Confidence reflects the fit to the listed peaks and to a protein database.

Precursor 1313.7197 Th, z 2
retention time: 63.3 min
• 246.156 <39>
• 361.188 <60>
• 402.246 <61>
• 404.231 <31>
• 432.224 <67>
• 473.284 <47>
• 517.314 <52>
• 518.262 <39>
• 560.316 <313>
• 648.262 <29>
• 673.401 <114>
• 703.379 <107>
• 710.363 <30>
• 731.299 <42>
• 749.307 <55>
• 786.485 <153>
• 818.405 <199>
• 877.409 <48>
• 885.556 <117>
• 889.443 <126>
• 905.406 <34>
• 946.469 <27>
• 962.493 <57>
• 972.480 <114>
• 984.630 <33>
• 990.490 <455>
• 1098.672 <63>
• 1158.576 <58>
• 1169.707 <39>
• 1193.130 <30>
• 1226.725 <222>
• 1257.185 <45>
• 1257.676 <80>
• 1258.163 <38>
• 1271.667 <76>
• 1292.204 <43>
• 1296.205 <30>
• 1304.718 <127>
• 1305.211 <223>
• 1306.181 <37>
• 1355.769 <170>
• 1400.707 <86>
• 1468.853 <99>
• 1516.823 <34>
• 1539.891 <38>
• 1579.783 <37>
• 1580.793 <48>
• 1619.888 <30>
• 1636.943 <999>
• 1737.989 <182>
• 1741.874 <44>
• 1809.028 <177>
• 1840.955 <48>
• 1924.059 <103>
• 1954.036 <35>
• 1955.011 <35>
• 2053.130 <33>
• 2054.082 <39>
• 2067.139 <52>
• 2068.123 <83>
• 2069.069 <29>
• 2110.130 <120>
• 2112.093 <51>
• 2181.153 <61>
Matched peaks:
y2 +AR	246.156
y4 +GV	402.246
y5 +A	473.284
y6 +S	560.316
y7 +I	673.401
y8 +L	786.485
y9 +V	885.556
y10 +V	984.630
y11 +N	1098.672
y12 +A	1169.707
y13 +G	1226.725
y14 +E	1355.769
y15 +L	1468.853
y16 +A	1539.891
y17 +P	1636.943
y18 +T	1737.989
y19 +A	1809.028
y20 +D	1924.059
y22 +GE	2110.130
y23 +A	2181.153
y25²⁺ +GF	1193.130
y26²⁺ +K	1257.185
b5	517.314
b7 +GE	703.379
b8 +D	818.405
b9 +A	889.443
b10 +T	990.490
b12 +PA	1158.576
b13 +L	1271.667
b14 +E	1400.707
b18	1741.874
b19 +V	1840.955
b20 +L	1954.036
b21 +I	2067.139
b10-H2O	972.480
a10	962.493
prec-H2O²⁺	1304.718
prec-NH3²⁺	1305.211
internal KGFA	404.231
y26²⁺ M+1	1257.676
y26²⁺ M+2	1258.163
b20 M+1	1955.011
b21 M+1	2068.123
Candidates: {"IKGFAGEDATPALEGANVVLISAGVAR": 0.99}
Formula: C116H192N32O37; Source protein: Malate dehydrogenase (mdh, Q7MYW9); Species: Photorhabdus laumondii

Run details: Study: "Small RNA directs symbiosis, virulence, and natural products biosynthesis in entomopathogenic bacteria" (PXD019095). Taxon: Photorhabdus laumondii. The protease here was trypsin. Instrument | Q Exactive.